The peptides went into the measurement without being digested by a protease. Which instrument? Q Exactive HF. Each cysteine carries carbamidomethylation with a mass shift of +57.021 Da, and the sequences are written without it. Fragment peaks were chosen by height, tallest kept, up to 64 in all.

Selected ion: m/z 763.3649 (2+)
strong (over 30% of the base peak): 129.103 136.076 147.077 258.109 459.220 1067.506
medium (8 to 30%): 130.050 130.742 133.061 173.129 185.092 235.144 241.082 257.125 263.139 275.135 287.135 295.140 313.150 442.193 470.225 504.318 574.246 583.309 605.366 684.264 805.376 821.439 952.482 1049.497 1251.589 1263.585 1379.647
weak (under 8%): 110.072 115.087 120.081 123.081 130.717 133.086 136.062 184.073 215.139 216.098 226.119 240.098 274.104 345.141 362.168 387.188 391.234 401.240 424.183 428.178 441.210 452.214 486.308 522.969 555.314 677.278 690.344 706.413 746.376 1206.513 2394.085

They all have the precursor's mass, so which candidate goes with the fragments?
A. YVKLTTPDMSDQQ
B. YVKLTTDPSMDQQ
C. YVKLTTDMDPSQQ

Option C: YVKLTTDMDPSQQ. Counting the matched b and y ions gives 10 for A, 11 for B and 16 for C.

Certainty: 99%
Annotation:
m/z 130.050: y1-NH3
m/z 136.076: immonium Y
m/z 147.077: y1
m/z 185.092: int. PS
m/z 215.139: int. LT
m/z 216.098: int. SQ
m/z 235.144: a2
m/z 257.125: y2-H2O
m/z 258.109: y2-NH3
m/z 263.139: b2
m/z 275.135: y2
m/z 295.140: int. PSQ-H2O
m/z 313.150: int. PSQ
m/z 345.141: y3-NH3
m/z 362.168: y3
m/z 391.234: b3
m/z 428.178: int. DPSQ
m/z 441.210: y4-H2O
m/z 442.193: y4-NH3
m/z 459.220: y4
m/z 486.308: b4-H2O
m/z 504.318: b4
m/z 574.246: y5
m/z 605.366: b5
m/z 706.413: b6
m/z 821.439: b7
m/z 952.482: b8
m/z 1049.497: b9-H2O
m/z 1067.506: b9
m/z 1251.589: b11
m/z 1263.585: y11
m/z 1379.647: b12